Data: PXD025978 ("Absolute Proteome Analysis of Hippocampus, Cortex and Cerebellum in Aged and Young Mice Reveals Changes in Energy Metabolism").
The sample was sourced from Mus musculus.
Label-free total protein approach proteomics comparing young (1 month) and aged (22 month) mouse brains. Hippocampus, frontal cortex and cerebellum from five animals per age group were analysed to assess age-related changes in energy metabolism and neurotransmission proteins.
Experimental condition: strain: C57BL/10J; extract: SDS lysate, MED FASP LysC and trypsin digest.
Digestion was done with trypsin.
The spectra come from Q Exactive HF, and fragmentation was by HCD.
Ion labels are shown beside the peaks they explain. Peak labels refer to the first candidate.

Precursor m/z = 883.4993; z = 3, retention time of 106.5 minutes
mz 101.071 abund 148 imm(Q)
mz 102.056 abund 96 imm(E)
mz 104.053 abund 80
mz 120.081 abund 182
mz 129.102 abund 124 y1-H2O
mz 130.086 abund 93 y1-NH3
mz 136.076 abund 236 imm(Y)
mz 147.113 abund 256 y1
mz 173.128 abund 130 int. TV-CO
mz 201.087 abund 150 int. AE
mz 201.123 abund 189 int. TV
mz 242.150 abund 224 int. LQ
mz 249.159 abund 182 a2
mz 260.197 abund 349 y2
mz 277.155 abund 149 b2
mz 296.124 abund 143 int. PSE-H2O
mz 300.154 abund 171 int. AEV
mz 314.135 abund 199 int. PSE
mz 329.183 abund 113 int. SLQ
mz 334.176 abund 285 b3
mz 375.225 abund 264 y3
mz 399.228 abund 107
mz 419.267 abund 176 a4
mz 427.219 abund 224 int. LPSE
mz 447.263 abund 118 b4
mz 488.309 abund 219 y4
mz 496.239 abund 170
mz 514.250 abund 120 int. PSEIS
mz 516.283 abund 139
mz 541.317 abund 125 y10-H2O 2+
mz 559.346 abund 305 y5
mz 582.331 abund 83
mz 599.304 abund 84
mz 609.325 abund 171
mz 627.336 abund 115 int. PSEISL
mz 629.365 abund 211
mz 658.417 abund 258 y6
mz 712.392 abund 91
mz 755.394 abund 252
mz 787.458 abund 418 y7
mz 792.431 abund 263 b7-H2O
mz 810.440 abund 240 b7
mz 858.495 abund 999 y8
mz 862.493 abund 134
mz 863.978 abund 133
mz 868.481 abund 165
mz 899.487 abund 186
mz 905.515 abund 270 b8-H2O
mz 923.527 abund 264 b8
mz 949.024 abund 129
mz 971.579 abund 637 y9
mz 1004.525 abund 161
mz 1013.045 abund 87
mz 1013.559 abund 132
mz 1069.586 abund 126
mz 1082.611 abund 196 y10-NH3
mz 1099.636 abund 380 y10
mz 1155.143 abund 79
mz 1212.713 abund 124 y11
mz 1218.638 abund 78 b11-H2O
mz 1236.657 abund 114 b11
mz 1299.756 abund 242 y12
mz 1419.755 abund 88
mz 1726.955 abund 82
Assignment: YLGLYTVLPSEISLQLAEVALDLK
Estimated confidence: near certain, 99%
Mods: none | Elemental formula: C124H202N26O37 | Calculated monoisotopic mass: 2647.4724 Da | Error: +1.4 ppm | Matched intensity: 75% | Bonds covered: 18 of 23 | Measured neutral mass: 2647.476 Da | Residues the ladder does not order: Y1-L2, Y5-V7, P9-E11